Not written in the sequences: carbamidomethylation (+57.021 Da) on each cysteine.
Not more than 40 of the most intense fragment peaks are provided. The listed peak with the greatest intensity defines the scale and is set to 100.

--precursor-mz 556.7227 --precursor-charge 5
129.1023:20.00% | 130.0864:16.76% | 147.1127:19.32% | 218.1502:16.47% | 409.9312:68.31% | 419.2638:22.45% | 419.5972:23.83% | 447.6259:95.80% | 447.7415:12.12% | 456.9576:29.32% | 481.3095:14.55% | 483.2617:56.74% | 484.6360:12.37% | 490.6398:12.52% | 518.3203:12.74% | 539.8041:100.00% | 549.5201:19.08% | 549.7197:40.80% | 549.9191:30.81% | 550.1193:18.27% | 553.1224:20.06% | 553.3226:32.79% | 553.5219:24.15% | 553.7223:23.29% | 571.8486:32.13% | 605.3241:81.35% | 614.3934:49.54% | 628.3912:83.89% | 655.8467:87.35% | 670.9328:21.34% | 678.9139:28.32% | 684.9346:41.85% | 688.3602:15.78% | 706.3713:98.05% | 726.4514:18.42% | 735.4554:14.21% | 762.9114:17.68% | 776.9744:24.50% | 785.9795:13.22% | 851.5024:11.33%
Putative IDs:
- FNARRKLKGAILTTMLATRNFSAAK: 0.90
Precursor mass error: -1.1 ppm | Matched intensity: 69% | Bond coverage: 10 of 24 | Taxon: Homo sapiens | Precursor neutral mass: 2778.577 Da
Ion assignments: 129.1023: y1-H2O; 130.0864: y1-NH3; 147.1127: y1; 218.1502: y2; 419.2638: b11 3+; 419.5972: b11 3+ isotope; 447.7415: y8 2+; 456.9576: b12 3+; 483.2617: y9 2+; 490.6398: b13 3+; 539.8041: y10 2+; 553.1224: precursor-H2O 5+; 553.3226: precursor-NH3 5+; 553.5219: precursor-NH3 5+ isotope; 553.7223: precursor-NH3 5+ 2nd isotope; 571.8486: b10 2+; 605.3241: y11 2+; 628.3912: b11 2+; 655.8467: y12 2+; 684.9346: b12 2+; 706.3713: y13 2+; 726.4514: b13-H2O 2+; 735.4554: b13 2+; 762.9114: y14 2+; 776.9744: b14-H2O 2+; 785.9795: b14 2+; 851.5024: b15 2+

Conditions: The sample was obtained from Homo sapiens. Protease: trypsin. Fragmentation was done with HCD.